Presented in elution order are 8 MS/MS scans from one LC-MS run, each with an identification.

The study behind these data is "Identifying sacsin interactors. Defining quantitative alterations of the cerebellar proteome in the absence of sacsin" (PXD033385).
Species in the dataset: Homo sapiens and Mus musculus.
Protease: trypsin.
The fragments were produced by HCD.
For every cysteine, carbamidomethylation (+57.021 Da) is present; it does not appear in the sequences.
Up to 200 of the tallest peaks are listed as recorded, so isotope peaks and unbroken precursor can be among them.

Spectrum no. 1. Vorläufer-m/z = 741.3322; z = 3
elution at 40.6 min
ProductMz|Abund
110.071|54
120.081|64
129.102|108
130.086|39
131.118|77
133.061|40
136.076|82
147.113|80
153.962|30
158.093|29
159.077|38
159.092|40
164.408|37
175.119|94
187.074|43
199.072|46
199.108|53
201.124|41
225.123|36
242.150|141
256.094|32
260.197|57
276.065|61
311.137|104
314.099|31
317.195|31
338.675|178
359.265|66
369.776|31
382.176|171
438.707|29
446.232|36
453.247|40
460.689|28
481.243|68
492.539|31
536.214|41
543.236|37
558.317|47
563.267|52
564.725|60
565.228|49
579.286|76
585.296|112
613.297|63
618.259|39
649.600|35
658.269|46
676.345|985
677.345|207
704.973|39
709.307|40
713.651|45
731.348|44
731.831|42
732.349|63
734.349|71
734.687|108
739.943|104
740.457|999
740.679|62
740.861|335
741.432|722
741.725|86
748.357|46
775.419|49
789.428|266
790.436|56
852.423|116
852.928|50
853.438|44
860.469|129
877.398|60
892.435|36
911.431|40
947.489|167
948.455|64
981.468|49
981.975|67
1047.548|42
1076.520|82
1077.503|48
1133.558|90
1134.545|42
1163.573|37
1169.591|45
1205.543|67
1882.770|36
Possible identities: {"LQDDADTDNTGESALPTMTAR": 0.99}
Theoretical neutral mass: 2220.9805 Da; Mass error: -2.6 ppm; Protein's organism: Mus musculus
Peaks accounted for: 158.093 -> y1-NH3; 159.077 -> int(TG); 175.119 -> y1; 199.108 -> int(PT); 225.123 -> b2-NH3; 242.150 -> b2; 338.675 -> y6++; 543.236 -> b5; 579.286 -> y5; 658.269 -> b6; 676.345 -> y6; 677.345 -> y6 isotope; 732.349 -> y14++; 789.428 -> y7; 790.436 -> y7 isotope; 860.469 -> y8; 947.489 -> y9; 1076.520 -> y10; 1133.558 -> y11
Probable second peptide in the scan: DCEQAENWMAAR [z=2] - 276.065 -> b2; 317.195 -> y3; 748.357 -> y6; 877.398 -> y7; 1205.543 -> y10

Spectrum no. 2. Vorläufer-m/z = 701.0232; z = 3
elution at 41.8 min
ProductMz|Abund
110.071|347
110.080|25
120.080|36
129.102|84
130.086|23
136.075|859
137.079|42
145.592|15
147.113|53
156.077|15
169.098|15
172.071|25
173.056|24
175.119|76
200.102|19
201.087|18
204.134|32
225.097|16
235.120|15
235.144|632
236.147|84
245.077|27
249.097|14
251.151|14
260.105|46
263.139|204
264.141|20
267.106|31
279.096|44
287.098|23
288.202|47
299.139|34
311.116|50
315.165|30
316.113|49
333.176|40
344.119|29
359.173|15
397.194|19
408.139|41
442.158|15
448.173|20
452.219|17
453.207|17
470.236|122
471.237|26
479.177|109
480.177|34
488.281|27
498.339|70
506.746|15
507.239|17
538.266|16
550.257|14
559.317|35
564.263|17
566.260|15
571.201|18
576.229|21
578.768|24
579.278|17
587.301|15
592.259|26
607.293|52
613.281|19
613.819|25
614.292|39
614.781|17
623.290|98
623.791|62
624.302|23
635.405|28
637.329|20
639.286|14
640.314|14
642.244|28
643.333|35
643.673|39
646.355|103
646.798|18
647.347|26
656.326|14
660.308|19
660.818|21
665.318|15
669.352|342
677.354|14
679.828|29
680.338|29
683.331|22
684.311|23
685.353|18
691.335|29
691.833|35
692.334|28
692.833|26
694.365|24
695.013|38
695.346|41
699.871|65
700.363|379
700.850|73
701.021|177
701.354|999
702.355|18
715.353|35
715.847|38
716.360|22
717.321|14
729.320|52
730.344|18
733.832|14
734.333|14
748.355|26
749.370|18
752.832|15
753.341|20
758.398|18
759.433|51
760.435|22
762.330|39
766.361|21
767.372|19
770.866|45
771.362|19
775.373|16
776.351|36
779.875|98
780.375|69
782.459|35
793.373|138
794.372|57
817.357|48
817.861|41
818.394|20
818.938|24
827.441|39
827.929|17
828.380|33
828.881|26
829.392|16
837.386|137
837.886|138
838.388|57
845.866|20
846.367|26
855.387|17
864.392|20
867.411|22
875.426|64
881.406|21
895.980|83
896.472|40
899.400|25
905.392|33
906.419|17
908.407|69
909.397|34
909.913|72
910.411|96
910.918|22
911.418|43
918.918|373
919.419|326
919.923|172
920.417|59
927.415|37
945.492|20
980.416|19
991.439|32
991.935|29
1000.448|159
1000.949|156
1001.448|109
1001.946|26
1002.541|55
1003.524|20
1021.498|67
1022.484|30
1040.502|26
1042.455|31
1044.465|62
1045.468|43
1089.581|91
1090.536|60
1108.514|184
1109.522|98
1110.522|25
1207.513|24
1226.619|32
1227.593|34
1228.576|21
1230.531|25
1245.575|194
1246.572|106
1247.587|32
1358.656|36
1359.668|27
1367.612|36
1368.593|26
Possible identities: {"(+42.01)-MHHQSVLHSGYFHPLLR": 0.99}
Theoretical neutral mass: 2100.0476 Da; Mass error: +0.1 ppm; Protein's organism: Mus musculus
Peaks accounted for: 110.071 -> H immonium; 120.080 -> F immonium; 136.075 -> Y immonium; 137.079 -> Y immonium isotope; 175.119 -> y1; 288.202 -> y2; 311.116 -> b2; 315.165 -> int(QSV); 448.173 -> b3; 498.339 -> y4; 506.746 -> b8++; 550.257 -> b9++; 576.229 -> b4; 578.768 -> b10++; 613.819 -> y10++; 635.405 -> y5; 643.333 -> y16+++; 643.673 -> y16+++ isotope; 660.308 -> b11++; 695.013 -> p-H2O+++; 695.346 -> p-H2O+++ isotope; 701.021 -> p+++; 733.832 -> b12++; 734.333 -> a6; 762.330 -> b6; 782.459 -> y6; 793.373 -> b13-H2O++; 818.938 -> y14-NH3++; 827.441 -> y14++; 875.426 -> b7; 895.980 -> y15++; 1002.541 -> y8; 1089.581 -> y9; 1226.619 -> y10
Probable second peptide in the scan: VYYDEAIHSIDWHHEGK [z=3] - 147.113 -> y1; 204.134 -> y2; 263.139 -> b2; 333.176 -> y3; 470.236 -> y4; 607.293 -> y5; 1108.514 -> y9; 1245.575 -> y10; 1358.656 -> y11

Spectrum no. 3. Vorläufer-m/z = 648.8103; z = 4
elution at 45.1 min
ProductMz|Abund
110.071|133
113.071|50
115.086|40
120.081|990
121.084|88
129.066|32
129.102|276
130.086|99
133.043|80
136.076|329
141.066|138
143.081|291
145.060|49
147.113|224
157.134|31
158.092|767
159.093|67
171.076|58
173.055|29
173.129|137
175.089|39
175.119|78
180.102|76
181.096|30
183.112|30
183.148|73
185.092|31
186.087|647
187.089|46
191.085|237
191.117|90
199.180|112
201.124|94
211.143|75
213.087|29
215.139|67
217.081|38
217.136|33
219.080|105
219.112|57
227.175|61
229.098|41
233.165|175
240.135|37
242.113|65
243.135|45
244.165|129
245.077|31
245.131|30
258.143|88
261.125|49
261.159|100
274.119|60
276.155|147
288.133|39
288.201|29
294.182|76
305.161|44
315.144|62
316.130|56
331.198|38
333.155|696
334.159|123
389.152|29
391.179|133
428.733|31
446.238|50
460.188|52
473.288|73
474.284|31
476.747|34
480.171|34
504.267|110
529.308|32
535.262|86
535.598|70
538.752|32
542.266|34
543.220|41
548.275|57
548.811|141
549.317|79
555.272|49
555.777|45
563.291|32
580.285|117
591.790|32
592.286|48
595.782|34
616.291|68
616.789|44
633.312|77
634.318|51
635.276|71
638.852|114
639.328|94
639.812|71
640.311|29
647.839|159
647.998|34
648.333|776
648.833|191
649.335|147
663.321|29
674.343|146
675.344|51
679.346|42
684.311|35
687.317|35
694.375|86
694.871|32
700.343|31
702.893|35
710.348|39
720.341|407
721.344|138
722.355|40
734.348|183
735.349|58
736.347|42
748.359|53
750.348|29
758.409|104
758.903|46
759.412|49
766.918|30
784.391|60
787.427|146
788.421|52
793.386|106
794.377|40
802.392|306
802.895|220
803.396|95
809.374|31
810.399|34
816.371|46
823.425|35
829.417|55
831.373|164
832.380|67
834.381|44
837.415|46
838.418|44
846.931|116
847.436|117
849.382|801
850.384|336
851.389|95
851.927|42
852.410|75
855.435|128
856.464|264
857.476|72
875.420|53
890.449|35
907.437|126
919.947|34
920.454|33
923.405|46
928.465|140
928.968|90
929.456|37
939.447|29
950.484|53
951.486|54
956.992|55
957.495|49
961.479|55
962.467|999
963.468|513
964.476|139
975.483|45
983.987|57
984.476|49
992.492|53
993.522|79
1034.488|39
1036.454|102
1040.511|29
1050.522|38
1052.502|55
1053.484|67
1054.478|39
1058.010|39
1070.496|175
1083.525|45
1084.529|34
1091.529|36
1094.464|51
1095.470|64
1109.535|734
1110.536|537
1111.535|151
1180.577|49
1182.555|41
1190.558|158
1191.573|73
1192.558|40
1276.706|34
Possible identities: {"SMSTAMQYCQQGLIHPHTGAVFK": 0.90}
Theoretical neutral mass: 2591.2083 Da; Mass error: +1.5 ppm; Protein's organism: Mus musculus
Peaks accounted for: 110.071 -> H immonium; 120.081 -> F immonium; 121.084 -> F immonium isotope; 129.102 -> y1-H2O; 130.086 -> y1-NH3; 133.043 -> C(cam) immonium; 136.076 -> Y immonium; 147.113 -> y1; 191.085 -> a2; 219.080 -> b2; 261.159 -> y5++; 294.182 -> y2; 389.152 -> b4-H2O; 428.733 -> y8++; 460.188 -> b5-H2O; 563.291 -> int(PHTGAV); 638.852 -> y12++; 694.375 -> y13-NH3++; 694.871 -> y13-NH3++ isotope; 702.893 -> y13++; 758.409 -> y14-NH3++; 766.918 -> y14++; 846.931 -> y15++; 847.436 -> y15++ isotope; 856.464 -> y8; 919.947 -> y16-NH3++; 920.454 -> y16-NH3++ isotope; 928.465 -> y16++; 928.968 -> y16++ isotope; 983.987 -> y17-NH3++; 992.492 -> y17++; 993.522 -> y9; 1036.454 -> b18++; 1058.010 -> y18++; 1276.706 -> y12
Probable second peptide in the scan: NAFLESELDEK [z=2] - 186.087 -> b2; 276.155 -> y2; 333.155 -> b3; 391.179 -> y3; 446.238 -> b4; 504.267 -> y4; 720.341 -> y6; 849.382 -> y7; 962.467 -> y8; 1109.535 -> y9; 1180.577 -> y10

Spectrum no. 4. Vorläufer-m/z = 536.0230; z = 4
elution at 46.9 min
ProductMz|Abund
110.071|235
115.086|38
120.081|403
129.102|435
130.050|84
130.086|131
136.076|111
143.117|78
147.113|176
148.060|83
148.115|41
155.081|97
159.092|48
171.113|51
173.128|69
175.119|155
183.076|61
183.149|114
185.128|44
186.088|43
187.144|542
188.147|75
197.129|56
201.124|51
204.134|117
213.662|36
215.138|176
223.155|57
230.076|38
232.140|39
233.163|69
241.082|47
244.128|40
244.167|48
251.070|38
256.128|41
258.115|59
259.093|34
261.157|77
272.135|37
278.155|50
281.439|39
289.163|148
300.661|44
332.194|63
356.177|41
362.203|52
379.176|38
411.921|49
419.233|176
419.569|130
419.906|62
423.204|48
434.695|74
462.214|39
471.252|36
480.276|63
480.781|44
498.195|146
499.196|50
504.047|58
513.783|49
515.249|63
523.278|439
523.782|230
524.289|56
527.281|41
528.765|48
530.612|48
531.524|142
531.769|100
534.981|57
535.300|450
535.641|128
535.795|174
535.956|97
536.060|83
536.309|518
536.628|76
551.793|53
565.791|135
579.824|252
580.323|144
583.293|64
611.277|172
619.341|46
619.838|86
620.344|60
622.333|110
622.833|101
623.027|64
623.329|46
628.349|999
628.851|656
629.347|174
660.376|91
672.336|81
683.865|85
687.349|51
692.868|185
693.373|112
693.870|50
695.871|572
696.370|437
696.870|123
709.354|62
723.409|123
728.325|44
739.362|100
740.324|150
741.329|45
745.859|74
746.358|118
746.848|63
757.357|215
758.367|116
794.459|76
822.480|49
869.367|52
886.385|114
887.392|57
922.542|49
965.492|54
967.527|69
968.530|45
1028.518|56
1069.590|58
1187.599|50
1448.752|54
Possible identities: {"QDRDLEEPINFRLPENR": 0.99}
Theoretical neutral mass: 2140.0661 Da; Mass error: -1.5 ppm
Peaks accounted for: 120.081 -> F immonium; 175.119 -> y1; 241.082 -> int(EE-H2O); 258.115 -> b4++; 259.093 -> int(EE); 272.135 -> y2-NH3; 289.163 -> y2; 379.176 -> b6++; 419.233 -> y10+++; 419.569 -> y10+++ isotope; 419.906 -> y10+++ 2nd isotope; 434.695 -> b7-H2O++; 498.195 -> b4-NH3; 499.196 -> b4-NH3 isotope; 515.249 -> y4; 523.278 -> y8++; 523.782 -> y8++ isotope; 524.289 -> y8++ 2nd isotope; 531.524 -> p-H2O++++; 531.769 -> p-NH3++++; 579.824 -> y9++; 580.323 -> y9++ isotope; 611.277 -> b5-NH3; 619.341 -> y10-H2O++; 619.838 -> y10-NH3++; 620.344 -> y10-NH3++ isotope; 628.349 -> y5; 629.347 -> y5 isotope; 683.865 -> y11-H2O++; 692.868 -> y11++; 693.373 -> y11++ isotope; 693.870 -> y11++ 2nd isotope; 740.324 -> b6-NH3; 741.329 -> b6-NH3 isotope; 757.357 -> b6; 758.367 -> b6 isotope; 869.367 -> b7-NH3; 886.385 -> b7; 887.392 -> b7 isotope; 1028.518 -> y8-NH3

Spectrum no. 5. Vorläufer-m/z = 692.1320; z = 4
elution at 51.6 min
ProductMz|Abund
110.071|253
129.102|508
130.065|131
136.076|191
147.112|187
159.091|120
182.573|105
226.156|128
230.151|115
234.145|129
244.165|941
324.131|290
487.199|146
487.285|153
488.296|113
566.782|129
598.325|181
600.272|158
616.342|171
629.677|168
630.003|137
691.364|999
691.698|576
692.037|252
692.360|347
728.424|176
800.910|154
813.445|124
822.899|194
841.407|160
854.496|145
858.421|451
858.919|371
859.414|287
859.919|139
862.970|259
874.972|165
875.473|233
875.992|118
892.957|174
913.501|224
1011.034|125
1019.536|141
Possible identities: {"KLGLVGWVQNTDRGTVQGQLQGPVSK": 0.90}
Theoretical neutral mass: 2764.4984 Da; Mass error: +0.2 ppm; Protein's organism: Mus musculus
Peaks accounted for: 129.102 -> y1-H2O; 147.112 -> y1; 159.091 -> W immonium; 234.145 -> y2; 487.285 -> y5; 598.325 -> y6-NH3; 728.424 -> y7; 813.445 -> b15++; 862.970 -> b16++; 892.957 -> y17++; 913.501 -> y9; 1011.034 -> b19-NH3++; 1019.536 -> b19++

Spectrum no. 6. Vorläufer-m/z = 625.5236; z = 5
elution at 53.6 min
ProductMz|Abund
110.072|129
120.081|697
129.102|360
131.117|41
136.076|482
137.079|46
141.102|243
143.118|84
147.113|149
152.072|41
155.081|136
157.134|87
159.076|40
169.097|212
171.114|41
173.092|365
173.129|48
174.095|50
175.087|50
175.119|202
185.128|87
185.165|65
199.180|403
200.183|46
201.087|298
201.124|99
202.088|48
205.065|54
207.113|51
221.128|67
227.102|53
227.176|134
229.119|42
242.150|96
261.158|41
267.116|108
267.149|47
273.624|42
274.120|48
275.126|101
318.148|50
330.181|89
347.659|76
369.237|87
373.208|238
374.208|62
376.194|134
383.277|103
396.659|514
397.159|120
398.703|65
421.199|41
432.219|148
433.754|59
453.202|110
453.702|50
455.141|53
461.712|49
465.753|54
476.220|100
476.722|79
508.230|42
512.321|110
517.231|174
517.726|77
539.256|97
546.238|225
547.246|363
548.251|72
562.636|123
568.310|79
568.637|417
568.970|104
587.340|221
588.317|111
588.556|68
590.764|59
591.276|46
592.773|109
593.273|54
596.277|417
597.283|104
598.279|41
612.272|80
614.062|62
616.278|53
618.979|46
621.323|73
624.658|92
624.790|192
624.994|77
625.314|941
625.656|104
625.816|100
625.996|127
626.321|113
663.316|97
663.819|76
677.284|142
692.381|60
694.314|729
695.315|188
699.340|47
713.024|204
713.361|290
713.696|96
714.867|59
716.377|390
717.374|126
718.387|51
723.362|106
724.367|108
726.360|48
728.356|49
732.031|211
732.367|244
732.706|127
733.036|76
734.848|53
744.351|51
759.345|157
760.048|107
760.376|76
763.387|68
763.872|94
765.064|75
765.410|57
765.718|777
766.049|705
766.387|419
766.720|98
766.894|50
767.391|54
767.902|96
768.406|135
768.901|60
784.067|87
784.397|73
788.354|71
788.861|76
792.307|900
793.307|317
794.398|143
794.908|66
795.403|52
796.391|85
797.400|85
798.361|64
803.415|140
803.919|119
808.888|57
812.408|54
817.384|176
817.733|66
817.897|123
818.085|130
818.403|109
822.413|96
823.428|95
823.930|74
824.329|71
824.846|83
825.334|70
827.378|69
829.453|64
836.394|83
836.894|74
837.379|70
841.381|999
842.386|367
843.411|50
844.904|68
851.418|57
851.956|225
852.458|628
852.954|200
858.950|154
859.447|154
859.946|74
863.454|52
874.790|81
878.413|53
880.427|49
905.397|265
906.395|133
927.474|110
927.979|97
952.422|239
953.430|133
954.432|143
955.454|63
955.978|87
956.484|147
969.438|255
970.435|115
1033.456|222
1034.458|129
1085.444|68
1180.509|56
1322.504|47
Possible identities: {"RILEM(+15.99)GITGPEGHALSRPEELEAEAVFR": 0.99}
Theoretical neutral mass: 3122.5819 Da; Mass error: -0.1 ppm
Peaks accounted for: 110.072 -> H immonium; 120.081 -> F immonium; 175.119 -> y1; 318.148 -> int(M(+15.99)GI); 330.181 -> b5++; 383.277 -> b3; 465.753 -> b8++; 512.321 -> b4; 621.323 -> y5; 692.381 -> y6; 699.340 -> b6-NH3; 713.024 -> y19+++; 713.361 -> y19+++ isotope; 713.696 -> y19+++ 2nd isotope; 714.867 -> y12-NH3++; 716.377 -> b6; 717.374 -> b6 isotope; 723.362 -> y12++; 732.031 -> y20+++; 732.367 -> y20+++ isotope; 732.706 -> y20+++ 2nd isotope; 733.036 -> y20+++ 3rd isotope; 765.718 -> y21+++; 766.049 -> y21+++ isotope; 766.387 -> y21+++ 2nd isotope; 766.720 -> y21+++ 3rd isotope; 768.406 -> b21+++; 803.415 -> y22+++; 822.413 -> y23+++; 823.428 -> y14++; 823.930 -> y14++ isotope; 829.453 -> b7; 858.950 -> y15++; 859.447 -> y15++ isotope; 859.946 -> y15++ 2nd isotope; 927.474 -> y16++; 927.979 -> y16++ isotope; 955.978 -> y17++; 956.484 -> y17++ isotope

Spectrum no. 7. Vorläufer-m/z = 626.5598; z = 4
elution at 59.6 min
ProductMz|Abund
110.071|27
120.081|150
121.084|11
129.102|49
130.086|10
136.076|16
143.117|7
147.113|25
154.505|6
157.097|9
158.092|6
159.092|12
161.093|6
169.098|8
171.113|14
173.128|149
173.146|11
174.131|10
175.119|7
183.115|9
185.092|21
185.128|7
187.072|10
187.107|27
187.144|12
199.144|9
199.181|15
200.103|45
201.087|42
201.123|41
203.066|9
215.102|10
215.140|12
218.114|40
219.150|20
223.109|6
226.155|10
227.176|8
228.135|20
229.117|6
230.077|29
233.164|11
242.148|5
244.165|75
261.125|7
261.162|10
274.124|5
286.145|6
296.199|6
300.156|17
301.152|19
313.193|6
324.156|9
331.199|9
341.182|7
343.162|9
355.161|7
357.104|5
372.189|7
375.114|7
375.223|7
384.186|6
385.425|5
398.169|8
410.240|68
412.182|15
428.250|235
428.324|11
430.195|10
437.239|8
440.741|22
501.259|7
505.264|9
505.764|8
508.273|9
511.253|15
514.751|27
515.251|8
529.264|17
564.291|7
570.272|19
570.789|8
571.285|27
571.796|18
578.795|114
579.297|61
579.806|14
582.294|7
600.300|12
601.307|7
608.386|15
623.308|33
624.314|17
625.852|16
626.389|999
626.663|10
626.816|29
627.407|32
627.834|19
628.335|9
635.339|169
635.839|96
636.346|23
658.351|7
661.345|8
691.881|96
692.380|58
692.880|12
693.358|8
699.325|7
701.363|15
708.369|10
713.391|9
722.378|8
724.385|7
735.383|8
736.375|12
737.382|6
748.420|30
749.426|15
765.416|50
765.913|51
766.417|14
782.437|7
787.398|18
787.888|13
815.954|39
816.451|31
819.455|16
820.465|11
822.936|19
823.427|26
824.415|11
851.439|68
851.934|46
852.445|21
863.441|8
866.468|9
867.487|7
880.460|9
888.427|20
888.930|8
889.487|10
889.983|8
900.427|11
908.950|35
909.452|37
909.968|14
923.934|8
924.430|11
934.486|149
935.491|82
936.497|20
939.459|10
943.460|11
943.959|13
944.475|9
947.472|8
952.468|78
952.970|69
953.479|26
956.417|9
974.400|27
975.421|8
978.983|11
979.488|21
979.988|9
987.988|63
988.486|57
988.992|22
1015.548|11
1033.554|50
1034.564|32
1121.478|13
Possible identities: {"SLGGDVASDGDFLIFEGNRYSRK": 0.99}
Theoretical neutral mass: 2502.2139 Da; Mass error: -1.5 ppm
Peaks accounted for: 120.081 -> F immonium; 121.084 -> F immonium isotope; 129.102 -> y1-H2O; 130.086 -> y1-NH3; 136.076 -> Y immonium; 143.117 -> int(LG-CO); 147.113 -> y1; 171.113 -> int(LG); 173.128 -> a2; 174.131 -> a2 isotope; 183.115 -> b2-H2O; 187.072 -> int(EG); 187.107 -> int(DV-CO); 199.181 -> int(LI-CO); 201.123 -> b2; 203.066 -> int(SD); 215.102 -> int(DV); 227.176 -> int(LI); 228.135 -> int(LGG); 230.077 -> int(GGD); 233.164 -> int(FL-CO); 261.162 -> int(FL); 343.162 -> int(LGGD); 375.114 -> int(SDGD); 412.182 -> b5-H2O; 430.195 -> b5; 440.741 -> y7++; 505.264 -> y8++; 505.764 -> y8++ isotope; 511.253 -> b6-H2O; 529.264 -> b6; 578.795 -> y9++; 579.297 -> y9++ isotope; 582.294 -> b7-H2O; 600.300 -> b7; 601.307 -> b7 isotope; 635.339 -> y10++; 635.839 -> y10++ isotope; 636.346 -> y10++ 2nd isotope; 691.881 -> y11++; 692.380 -> y11++ isotope; 692.880 -> y11++ 2nd isotope; 765.416 -> y12++; 765.913 -> y12++ isotope; 766.417 -> y12++ 2nd isotope; 822.936 -> y13++; 851.439 -> y14++; 851.934 -> y14++ isotope; 863.441 -> y7-NH3; 900.427 -> y15-NH3++; 908.950 -> y15++; 909.452 -> y15++ isotope; 943.460 -> y16-H2O++; 943.959 -> y16-H2O++ isotope; 952.468 -> y16++; 952.970 -> y16++ isotope; 953.479 -> y16++ 2nd isotope; 974.400 -> b11; 978.983 -> y17-H2O++; 979.488 -> y17-NH3++; 979.988 -> y17-NH3++ isotope; 987.988 -> y17++; 988.486 -> y17++ isotope; 988.992 -> y17++ 2nd isotope; 1121.478 -> b12

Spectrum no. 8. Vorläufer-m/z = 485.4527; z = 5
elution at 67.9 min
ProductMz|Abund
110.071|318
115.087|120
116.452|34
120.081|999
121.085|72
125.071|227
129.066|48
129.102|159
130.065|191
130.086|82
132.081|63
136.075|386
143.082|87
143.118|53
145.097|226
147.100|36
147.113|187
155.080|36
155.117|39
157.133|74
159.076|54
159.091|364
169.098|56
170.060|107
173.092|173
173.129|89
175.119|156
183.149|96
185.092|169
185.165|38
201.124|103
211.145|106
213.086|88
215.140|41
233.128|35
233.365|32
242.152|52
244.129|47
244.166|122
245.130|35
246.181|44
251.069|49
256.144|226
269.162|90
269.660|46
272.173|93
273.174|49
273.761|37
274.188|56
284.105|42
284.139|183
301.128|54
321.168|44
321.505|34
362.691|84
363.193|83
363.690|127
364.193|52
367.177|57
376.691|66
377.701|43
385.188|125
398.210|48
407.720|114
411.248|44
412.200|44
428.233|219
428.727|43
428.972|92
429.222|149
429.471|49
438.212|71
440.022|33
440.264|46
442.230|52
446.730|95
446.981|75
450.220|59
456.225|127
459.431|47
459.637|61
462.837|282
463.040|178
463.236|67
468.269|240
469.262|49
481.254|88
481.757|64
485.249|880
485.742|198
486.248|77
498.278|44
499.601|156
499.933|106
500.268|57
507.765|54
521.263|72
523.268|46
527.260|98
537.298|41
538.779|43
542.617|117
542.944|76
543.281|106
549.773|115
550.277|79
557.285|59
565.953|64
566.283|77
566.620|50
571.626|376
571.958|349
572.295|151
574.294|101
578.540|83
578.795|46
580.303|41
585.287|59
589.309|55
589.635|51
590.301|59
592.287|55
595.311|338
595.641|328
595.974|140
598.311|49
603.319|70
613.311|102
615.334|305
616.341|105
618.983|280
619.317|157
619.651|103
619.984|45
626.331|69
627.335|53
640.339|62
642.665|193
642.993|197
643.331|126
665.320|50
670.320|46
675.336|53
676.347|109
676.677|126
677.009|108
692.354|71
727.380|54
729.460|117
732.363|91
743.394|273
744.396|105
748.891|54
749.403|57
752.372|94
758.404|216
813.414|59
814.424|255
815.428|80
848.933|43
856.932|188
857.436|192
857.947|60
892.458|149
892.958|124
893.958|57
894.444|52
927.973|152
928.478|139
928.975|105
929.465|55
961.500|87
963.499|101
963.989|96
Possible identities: {"IPWTAAASELREHFAQFGHVR": 0.99}
Theoretical neutral mass: 2422.2294 Da; Mass error: -1.0 ppm; Protein's organism: Mus musculus
Peaks accounted for: 110.071 -> H immonium; 115.087 -> int(AA-CO); 120.081 -> F immonium; 121.085 -> F immonium isotope; 143.082 -> int(AA); 145.097 -> int(TA-CO); 155.080 -> int(TA-H2O); 159.076 -> int(AS); 159.091 -> W immonium; 173.092 -> int(TA); 175.119 -> y1; 183.149 -> a2; 211.145 -> b2; 244.129 -> int(TAA); 256.144 -> int(PW-CO); 274.188 -> y2; 284.139 -> int(PW); 321.168 -> y8+++; 321.505 -> y8+++ isotope; 363.690 -> y6-NH3++; 364.193 -> y6-NH3++ isotope; 367.177 -> int(PWT-H2O); 385.188 -> int(PWT); 407.720 -> y7++; 411.248 -> y3; 456.225 -> int(PWTA); 462.837 -> y20^5; 463.040 -> y20^5 isotope; 463.236 -> y20^5 2nd isotope; 468.269 -> y4; 481.254 -> y8++; 481.757 -> y8++ isotope; 498.278 -> b4; 499.601 -> y12+++; 499.933 -> y12+++ isotope; 500.268 -> y12+++ 2nd isotope; 527.260 -> int(PWTAA); 542.617 -> y13+++; 549.773 -> y9++; 550.277 -> y9++ isotope; 571.626 -> y14+++; 571.958 -> y14+++ isotope; 572.295 -> y14+++ 2nd isotope; 590.301 -> b11-NH3++; 595.311 -> y15+++; 595.641 -> y15+++ isotope; 595.974 -> y15+++ 2nd isotope; 598.311 -> y5-NH3; 615.334 -> y5; 616.341 -> y5 isotope; 618.983 -> y16+++; 619.317 -> y16+++ isotope; 619.651 -> y16+++ 2nd isotope; 619.984 -> y16+++ 3rd isotope; 640.339 -> b6; 642.665 -> y17+++; 676.347 -> y18+++; 676.677 -> y18+++ isotope; 677.009 -> y18+++ 2nd isotope; 692.354 -> y11++; 743.394 -> y6; 744.396 -> y6 isotope; 748.891 -> y12++; 813.414 -> y13++; 814.424 -> y7; 815.428 -> y7 isotope; 856.932 -> y14++; 857.436 -> y14++ isotope; 892.458 -> y15++; 892.958 -> y15++ isotope; 927.973 -> y16++; 928.478 -> y16++ isotope; 928.975 -> y16++ 2nd isotope; 961.500 -> y8; 963.499 -> y17++